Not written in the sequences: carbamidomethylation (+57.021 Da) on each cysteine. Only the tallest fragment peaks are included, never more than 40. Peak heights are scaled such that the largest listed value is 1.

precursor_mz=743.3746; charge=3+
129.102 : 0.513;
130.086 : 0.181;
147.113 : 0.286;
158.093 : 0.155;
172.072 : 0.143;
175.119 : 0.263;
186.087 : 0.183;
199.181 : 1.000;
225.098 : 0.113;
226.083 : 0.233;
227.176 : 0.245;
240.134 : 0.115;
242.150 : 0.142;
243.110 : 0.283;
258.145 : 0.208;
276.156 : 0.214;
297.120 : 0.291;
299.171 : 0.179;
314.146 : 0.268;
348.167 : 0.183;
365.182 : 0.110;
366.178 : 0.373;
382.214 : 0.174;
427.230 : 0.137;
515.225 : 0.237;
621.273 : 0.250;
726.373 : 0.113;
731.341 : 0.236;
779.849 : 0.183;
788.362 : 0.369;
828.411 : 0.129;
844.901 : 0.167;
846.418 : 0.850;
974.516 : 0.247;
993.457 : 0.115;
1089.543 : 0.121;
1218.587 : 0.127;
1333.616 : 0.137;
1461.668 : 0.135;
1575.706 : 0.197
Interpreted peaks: 147.113: y(1) +K | 276.156: y(2) +E | 621.273: y(5) +SEE | 846.418: y(7) +PK | 974.516: y(8) +K | 1089.543: y(9) +D | 1218.587: y(10) +E | 1333.616: y(11) +D | 1461.668: y(13) +GA | 731.341: y(13)^2+ | 1575.706: y(14) +N | 788.362: y(14)^2+ | 844.901: y(15)^2+ +I | 227.176: b(2) +LI | 129.102: y(1)-H2O | 130.086: y(1)-NH3 | 258.145: y(2)-H2O | 828.411: y(7)-H2O | 779.849: y(14)-NH3^2+ | 199.181: a(2) | 158.093: internal NA-CO | 172.072: internal NG | 186.087: internal NA | 242.150: internal IQ | 243.110: internal QN | 299.171: internal NAI | 314.146: internal QNA | 427.230: internal IQNA
Candidate sequences:
- LIQNAINGADEDKPKSEEEK [0.99]
Modifications: none | Chemical formula: C93H154N26O37 | Calculated mass: 2227.0968 Da | Matched intensity: 76% | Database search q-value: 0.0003 | Species: Treponema denticola | Measured neutral mass: 2227.102 Da

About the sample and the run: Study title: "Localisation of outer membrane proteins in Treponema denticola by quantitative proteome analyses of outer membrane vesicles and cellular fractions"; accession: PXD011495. The sample is from Treponema denticola ATCC 35405. SDS-PAGE for 6 min, in-gel trypsin digestion, Orbitrap (Q Exactive) LC-MS/MS, label-free quantification with MaxQuant. Conditions of this sample: strain: ATCC 35405. Digestion was done with trypsin. Fragmentation by HCD; spectra measured on Q Exactive.